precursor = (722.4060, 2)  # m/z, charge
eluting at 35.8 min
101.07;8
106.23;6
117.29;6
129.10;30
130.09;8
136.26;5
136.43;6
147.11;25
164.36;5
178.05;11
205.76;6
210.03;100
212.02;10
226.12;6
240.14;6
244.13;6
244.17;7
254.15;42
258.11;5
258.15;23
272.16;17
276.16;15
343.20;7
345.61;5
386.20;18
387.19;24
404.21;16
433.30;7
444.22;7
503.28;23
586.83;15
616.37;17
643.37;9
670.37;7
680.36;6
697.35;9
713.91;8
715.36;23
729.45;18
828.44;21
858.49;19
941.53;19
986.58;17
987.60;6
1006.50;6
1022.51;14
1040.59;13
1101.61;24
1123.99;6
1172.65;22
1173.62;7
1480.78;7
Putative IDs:
* GTLADKEIIVQEK | 99%
PTMs: none
Intensity explained: 66%
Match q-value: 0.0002
Measured neutral mass: 1442.797 Da
Fragment assignments:
| m/z | ion |
|---|---|
| 147.11 | y1 |
| 276.16 | y2 |
| 404.21 | y3 |
| 503.28 | y4 |
| 616.37 | y5 |
| 729.45 | y6 |
| 858.49 | y7 |
| 986.58 | y8 |
| 1101.61 | y9 |
| 1172.65 | y10 |
| 586.83 | y10++ |
| 643.37 | y11++ |
| 272.16 | b3 |
| 343.20 | b4 |
| 715.36 | b7 |
| 828.44 | b8 |
| 941.53 | b9 |
| 1040.59 | b10 |
| 129.10 | y1-H2O |
| 130.09 | y1-NH3 |
| 258.15 | y2-H2O |
| 386.20 | y3-H2O |
| 387.19 | y3-NH3 |
| 254.15 | b3-H2O |
| 697.35 | b7-H2O |
| 244.17 | a3 |
| 244.13 | int. DK |
| 101.07 | Imm-Q |

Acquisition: Enzyme used for proteolysis: trypsin. MS2 spectra: HCD, acquired on Q Exactive.